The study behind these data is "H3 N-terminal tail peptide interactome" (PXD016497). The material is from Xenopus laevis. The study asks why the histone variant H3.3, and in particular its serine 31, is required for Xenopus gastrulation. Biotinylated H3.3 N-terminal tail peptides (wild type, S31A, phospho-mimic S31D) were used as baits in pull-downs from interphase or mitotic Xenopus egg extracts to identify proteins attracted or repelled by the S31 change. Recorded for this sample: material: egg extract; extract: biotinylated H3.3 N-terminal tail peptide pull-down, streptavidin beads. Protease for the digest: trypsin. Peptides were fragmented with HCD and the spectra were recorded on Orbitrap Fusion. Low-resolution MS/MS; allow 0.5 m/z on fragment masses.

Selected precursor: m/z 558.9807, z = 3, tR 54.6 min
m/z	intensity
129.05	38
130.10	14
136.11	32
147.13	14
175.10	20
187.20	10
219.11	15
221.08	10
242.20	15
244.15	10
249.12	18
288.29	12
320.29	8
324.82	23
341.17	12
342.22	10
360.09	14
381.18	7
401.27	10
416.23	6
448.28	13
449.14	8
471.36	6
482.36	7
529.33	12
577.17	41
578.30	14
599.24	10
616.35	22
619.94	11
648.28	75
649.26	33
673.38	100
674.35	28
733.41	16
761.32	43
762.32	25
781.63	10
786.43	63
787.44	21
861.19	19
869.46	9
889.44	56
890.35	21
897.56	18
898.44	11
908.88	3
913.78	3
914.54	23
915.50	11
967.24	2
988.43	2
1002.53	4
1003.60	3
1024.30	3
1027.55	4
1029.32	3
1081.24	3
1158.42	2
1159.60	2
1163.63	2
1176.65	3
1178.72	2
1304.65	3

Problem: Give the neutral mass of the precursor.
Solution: 1673.920 Da, where the mass equals 3 times (m/z − 1.00728).

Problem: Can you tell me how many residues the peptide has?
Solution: It has 14 residues.

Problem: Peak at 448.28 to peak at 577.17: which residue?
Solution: Subtraction gives 128.89, which matches the residue mass of glutamate (E) (129.04).

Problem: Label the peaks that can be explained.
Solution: y1 at 175.10, y2 at 288.29, y3 at 401.27, y4 at 529.33, y5 at 616.35, y6 at 673.38, y7 at 786.43, y8 at 914.54, y9 at 1027.55, b2 at 320.29, b3 at 448.28, b4 at 577.17, b5 at 648.28, b5(2+) at 324.82, b6 at 761.32, b6(2+) at 381.18, b7 at 889.44, b8 at 1002.53, y5-NH3 at 599.24, a1 at 129.05, a6 at 733.41, Y immonium at 136.11, b4 M+1 at 578.30, b5 M+1 at 649.26, y6 M+1 at 674.35, b6 M+1 at 762.32, y7 M+1 at 787.44, b7 M+1 at 890.35, y8 M+1 at 915.50

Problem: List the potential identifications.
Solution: RYQEALQLGSQLLR (confidence 0.99)

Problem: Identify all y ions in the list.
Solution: y1, y2, y3, y4, y5, y6, y7, y8 and y9.

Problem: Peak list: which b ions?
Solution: b2, b3, b4, b5, b6, b7 and b8.

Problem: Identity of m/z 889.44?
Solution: m/z 889.44 represents b7, namely the first 7 residues (RYQEALQ), charge 1+.

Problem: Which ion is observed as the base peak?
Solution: m/z 673.38, ion y6, the last 6 residues (GSQLLR), charge 1+.